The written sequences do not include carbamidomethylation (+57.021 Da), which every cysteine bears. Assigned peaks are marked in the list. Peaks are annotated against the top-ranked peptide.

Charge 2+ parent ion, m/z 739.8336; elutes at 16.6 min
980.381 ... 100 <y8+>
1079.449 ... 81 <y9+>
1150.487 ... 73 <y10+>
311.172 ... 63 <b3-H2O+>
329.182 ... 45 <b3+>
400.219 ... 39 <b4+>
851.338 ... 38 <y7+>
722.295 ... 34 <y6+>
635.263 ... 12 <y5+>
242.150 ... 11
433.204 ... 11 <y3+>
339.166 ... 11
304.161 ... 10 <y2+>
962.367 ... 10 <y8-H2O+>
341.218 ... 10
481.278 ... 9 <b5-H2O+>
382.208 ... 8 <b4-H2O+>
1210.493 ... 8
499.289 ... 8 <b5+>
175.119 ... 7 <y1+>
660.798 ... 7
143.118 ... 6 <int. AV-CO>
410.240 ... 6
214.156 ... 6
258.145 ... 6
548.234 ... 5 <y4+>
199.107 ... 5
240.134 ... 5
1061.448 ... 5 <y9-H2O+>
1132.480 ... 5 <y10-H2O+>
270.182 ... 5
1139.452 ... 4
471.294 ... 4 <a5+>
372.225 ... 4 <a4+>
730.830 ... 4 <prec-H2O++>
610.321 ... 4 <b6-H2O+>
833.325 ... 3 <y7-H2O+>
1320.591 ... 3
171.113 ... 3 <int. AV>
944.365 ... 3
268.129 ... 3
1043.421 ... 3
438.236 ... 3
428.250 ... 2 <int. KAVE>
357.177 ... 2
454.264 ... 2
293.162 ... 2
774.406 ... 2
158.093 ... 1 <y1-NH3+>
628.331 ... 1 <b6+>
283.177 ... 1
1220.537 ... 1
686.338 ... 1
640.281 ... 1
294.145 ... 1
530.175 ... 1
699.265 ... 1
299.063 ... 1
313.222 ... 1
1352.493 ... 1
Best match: (ac)-ASKAVEESSDEER, 65%; ASK(ac)AVEESSDEER, 35%
Source protein: HIRA-interacting protein 3 (HIRIP3, Q9BW71); Precursor neutral mass: 1477.653 Da

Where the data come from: Sample origin: Homo sapiens. Recorded for this sample: run type: fraction series; strain: Jurkat; material: cell lysate; extract: ubiquitinated peptides (COFRADIC enrichment); method: Q Exactive. Protease: trypsin. MS2 fragmentation method: HCD.